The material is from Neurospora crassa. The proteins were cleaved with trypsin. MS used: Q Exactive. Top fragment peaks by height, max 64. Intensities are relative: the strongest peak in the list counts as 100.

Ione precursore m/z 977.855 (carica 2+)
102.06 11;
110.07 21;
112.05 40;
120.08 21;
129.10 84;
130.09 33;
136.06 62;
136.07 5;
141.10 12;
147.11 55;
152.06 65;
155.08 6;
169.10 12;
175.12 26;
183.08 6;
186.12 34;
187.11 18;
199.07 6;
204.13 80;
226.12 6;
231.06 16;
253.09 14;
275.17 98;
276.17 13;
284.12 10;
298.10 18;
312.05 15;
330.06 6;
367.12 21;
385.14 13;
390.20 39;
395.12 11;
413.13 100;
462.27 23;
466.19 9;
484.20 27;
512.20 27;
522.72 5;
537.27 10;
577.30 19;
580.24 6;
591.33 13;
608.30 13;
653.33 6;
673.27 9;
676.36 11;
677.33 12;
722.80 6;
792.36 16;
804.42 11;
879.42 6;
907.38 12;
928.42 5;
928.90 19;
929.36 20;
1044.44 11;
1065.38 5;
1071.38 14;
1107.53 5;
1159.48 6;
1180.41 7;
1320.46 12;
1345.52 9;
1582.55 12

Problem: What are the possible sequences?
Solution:
1) [Gln->pyro-Glu]-QADDVADDHDDS[Phospho]AFDAGK, probability 99%

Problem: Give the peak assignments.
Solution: y1 147.11; y2 204.13; y3 275.17; y4 390.20; y5 537.27; y6 608.30; b2 183.08; b3 298.10; b4 413.13; b5 512.20; b10 1065.38; b11 1180.41; y1-H2O 129.10; y1-NH3 130.09; y2-H2O 186.12; y2-NH3 187.11; y7-H3PO4 677.33; y8-H3PO4 792.36; y9-H3PO4 907.38; y10-H3PO4 1044.44; y10-H3PO4^2 522.72; y11-H3PO4 1159.48; y11-H3PO4^2 580.24; y13-H3PO4 1345.52; y13-H3PO4^2 673.27; y14-H3PO4^2 722.80; b4-H2O 395.12; b13-H3PO4 1320.46; b15-H3PO4 1582.55; a2 155.08; a4 385.14; a5 484.20; DD internal 231.06; DH internal 253.09; imm. H 110.07; imm. F 120.08

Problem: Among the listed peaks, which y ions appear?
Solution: y1, y2, y3, y4, y5 and y6.